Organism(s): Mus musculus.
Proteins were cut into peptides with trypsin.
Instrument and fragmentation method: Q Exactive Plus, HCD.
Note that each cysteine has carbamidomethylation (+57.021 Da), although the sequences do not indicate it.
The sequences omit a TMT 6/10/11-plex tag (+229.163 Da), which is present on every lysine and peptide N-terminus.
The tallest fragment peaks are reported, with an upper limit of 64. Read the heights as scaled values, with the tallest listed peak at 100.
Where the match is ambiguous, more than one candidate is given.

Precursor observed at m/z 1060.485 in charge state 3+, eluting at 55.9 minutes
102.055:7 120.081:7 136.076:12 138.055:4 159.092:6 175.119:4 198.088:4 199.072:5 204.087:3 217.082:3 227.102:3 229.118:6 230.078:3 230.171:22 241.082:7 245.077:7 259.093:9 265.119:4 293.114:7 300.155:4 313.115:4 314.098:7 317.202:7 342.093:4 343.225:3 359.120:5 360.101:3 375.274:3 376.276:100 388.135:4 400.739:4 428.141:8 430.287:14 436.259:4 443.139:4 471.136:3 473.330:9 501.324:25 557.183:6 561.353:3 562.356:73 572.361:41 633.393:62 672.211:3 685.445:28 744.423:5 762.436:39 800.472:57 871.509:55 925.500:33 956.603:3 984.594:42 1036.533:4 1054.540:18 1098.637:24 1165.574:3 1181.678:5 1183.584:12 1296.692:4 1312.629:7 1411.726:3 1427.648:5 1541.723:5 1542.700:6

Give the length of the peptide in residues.
Residues: 23.

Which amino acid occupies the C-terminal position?
Lysine, written K.

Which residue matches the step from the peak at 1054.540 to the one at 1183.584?
Here the gap is 129.044, a match for glutamate (E) with its residue mass of 129.043.

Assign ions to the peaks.
| m/z | ion |
|---|---|
| 376.276 | y1 +K |
| 562.356 | y2 +W |
| 633.393 | y3 +A |
| 762.436 | y4 +E |
| 925.500 | y5 +Y |
| 1054.540 | y6 +E |
| 1183.584 | y7 +E |
| 1312.629 | y8 +E |
| 1427.648 | y9 +D |
| 317.202 | b1 +S |
| 430.287 | b2 +L |
| 501.324 | b3 +A |
| 572.361 | b4 +A |
| 685.445 | b5 +L |
| 800.472 | b6 +D |
| 871.509 | b7 +A |
| 984.594 | b8 +L |
| 1098.637 | b9 +N |
| 744.423 | y4-H2O |
| 1036.533 | y6-H2O |
| 1165.574 | y7-H2O |
| 1181.678 | b10-H3PO4 |
| 1296.692 | b11-H3PO4 |
| 1411.726 | b12-H3PO4 |
| 473.330 | a3 |
| 956.603 | a8 |
| 217.082 | internal DE-CO |
| 229.118 | internal LD |
| 230.078 | internal ND |
| 241.082 | internal EE-H2O |
| 245.077 | internal DE |
| 259.093 | internal EE |
| 265.119 | internal EY-CO |
| 293.114 | internal EY |
| 300.155 | internal ALD |
| 359.120 | internal DEN |
| 388.135 | internal EEE |
| 102.055 | imm E |
| 136.076 | imm Y |
| 159.092 | imm W |
| 230.171 | intact tag |

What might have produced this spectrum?
- SLAALDALNT(+79.97)DDENDEEEYEAWK | 0.99

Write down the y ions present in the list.
y1, y2, y3, y4, y5, y6, y7, y8 and y9.

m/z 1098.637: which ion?
The m/z 1098.637 peak is b9, meaning the first 9 residues (SLAALDALN), charge 1+.

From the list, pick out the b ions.
b1, b2, b3, b4, b5, b6, b7, b8 and b9.